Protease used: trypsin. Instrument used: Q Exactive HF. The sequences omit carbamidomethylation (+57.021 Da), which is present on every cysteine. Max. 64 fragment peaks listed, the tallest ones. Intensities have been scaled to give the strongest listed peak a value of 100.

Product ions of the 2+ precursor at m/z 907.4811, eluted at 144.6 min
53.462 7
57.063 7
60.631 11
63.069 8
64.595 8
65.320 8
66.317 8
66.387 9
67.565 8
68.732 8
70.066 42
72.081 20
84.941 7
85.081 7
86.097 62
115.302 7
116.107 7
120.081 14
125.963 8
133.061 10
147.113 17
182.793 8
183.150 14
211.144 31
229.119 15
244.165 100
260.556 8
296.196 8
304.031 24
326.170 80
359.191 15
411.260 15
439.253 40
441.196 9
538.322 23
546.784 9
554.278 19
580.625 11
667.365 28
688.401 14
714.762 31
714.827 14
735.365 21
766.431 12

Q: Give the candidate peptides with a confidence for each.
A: LDPLDIVVDVGGVYDPK
Confidence: high, 99%

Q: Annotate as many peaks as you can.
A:
ion	m/z
imm P	70.066
imm V	72.081
imm L/I	86.097
y1	147.113
internal PL-CO	183.150
internal PL	211.144
b2	229.119
y2	244.165
b3	326.170
y3	359.191
a4	411.260
b4	439.253
internal DPLD	441.196
internal PLDIV	538.322
b5	554.278
b6	667.365
y7	735.365
b7	766.431